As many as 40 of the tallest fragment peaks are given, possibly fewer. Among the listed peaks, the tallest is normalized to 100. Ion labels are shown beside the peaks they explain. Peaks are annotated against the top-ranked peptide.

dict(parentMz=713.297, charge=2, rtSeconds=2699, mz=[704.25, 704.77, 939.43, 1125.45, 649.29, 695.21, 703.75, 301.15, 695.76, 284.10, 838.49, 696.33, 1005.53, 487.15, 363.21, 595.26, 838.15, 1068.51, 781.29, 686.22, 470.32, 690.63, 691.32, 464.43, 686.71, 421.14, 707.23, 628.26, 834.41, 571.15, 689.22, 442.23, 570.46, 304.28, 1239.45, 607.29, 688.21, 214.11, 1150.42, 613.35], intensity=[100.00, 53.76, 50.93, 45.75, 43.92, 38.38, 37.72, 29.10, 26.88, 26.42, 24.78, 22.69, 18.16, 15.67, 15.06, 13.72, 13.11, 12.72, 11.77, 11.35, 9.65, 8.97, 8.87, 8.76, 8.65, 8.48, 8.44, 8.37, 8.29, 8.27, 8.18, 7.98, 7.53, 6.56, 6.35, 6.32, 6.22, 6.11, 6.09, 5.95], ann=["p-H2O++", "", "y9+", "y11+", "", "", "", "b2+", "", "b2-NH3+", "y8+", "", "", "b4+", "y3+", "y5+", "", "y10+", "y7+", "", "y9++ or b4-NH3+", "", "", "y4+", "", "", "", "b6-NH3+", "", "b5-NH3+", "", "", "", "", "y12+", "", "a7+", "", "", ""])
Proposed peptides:
- WNGETGADMTTDK [confident, 99%]
Modified residues: none; Elemental formula: C58H88N16O24S; Monoisotopic mass: 1424.5878 Da; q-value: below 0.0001; Measured neutral mass: 1424.579 Da; Order taken from the database: A7-D8, T11-K13

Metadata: The sample under study is from Prymnesium parvum. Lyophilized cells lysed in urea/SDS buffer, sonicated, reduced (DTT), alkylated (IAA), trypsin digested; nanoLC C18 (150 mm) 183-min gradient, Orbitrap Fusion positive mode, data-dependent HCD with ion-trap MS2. Sample conditions: strain: 12B1; material: lyophilized cell pellet; extract: tryptic peptides (urea/SDS lysate). The digesting enzyme was trypsin. MS/MS on Orbitrap Fusion, fragmentation by CID. Fragment tolerance: 0.5 m/z.